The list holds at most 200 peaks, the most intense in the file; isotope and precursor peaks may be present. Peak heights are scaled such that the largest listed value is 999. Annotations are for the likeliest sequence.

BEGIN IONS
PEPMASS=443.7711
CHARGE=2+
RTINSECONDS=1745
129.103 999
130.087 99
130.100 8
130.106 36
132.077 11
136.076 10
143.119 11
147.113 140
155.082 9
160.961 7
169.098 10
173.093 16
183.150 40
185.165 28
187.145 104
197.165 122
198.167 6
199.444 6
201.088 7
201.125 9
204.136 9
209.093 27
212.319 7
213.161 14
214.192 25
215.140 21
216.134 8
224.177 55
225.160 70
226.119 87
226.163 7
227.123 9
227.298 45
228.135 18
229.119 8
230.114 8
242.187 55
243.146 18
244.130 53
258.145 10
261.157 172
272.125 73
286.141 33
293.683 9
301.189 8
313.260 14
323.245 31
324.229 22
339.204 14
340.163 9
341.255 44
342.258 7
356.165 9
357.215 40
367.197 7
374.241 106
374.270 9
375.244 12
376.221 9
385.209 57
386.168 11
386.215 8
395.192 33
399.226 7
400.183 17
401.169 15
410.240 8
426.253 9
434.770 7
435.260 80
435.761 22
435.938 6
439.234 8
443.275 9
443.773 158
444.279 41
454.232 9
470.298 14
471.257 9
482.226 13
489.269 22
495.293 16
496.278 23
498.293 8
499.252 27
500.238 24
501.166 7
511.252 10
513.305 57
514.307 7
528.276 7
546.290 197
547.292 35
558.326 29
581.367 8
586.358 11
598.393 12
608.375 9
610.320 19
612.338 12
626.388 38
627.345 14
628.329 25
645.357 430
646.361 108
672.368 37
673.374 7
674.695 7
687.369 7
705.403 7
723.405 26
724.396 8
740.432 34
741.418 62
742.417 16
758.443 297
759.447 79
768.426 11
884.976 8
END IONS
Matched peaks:
147.113,y1
261.157,y2
374.241,y3
489.269,y4
546.290,y5
645.357,y6
758.443,y7
242.187,b2
341.255,b3
513.305,b5
626.388,b6
740.432,b7
129.103,y1-H2O
130.087,y1-NH3
243.146,y2-H2O
244.130,y2-NH3
357.215,y3-NH3
471.257,y4-H2O
528.276,y5-H2O
627.345,y6-H2O
628.329,y6-NH3
741.418,y7-NH3
224.177,b2-H2O
225.160,b2-NH3
323.245,b3-H2O
324.229,b3-NH3
495.293,b5-H2O
496.278,b5-NH3
608.375,b6-H2O
723.405,b7-NH3
214.192,a2
313.260,a3
598.393,a6
434.770,p-H2O++
435.260,p-NH3++
443.773,p++
185.165,LV-CO internal
201.125,DL-CO internal
213.161,LV internal
228.135,LN internal
229.119,DL internal
272.125,VGD internal
286.141,GDL internal
385.209,LVGD internal
400.183,GDLN internal
130.106,y1-H2O isotope
226.163,b2-NH3 isotope
342.258,b3 isotope
375.244,y3 isotope
386.215,LVGD internal isotope
435.761,p-NH3++ isotope
514.307,b5 isotope
547.292,y5 isotope
646.361,y6 isotope
742.417,y7-NH3 isotope
759.447,y7 isotope
Leading candidate: KLVGDLNK
Estimated probability: 99%
Modifications: none | Calculated monoisotopic mass: 885.5284 Da | Precursor mass error: -0.8 ppm | Explained intensity: 79% | Cleavages seen: 7 of 7 | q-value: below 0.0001 | Residues the ladder does not order: none

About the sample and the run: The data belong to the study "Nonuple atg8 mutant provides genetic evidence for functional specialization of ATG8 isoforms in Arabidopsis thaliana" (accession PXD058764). The sample was prepared from Arabidopsis thaliana. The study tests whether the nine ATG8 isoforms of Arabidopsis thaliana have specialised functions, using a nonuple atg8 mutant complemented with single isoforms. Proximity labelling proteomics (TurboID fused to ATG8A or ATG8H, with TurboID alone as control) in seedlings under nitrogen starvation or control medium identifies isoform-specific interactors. Seedlings in ½ MS or nitrogen-free ½ MS overnight, 50 µM biotin 1 h; streptavidin pull-down, on-bead trypsin digestion; nanoLC C18 120 min gradient, Orbitrap Exploris 480 DDA with FAIMS (CV −45/−60/−75 V). Recorded for this sample: strain: Col-0; material: seedlings, 7-day-old; extract: streptavidin pull-down of biotinylated proteins, on-bead trypsin digest. Digestion: trypsin. Instrument: Orbitrap Exploris 480; fragmentation: HCD.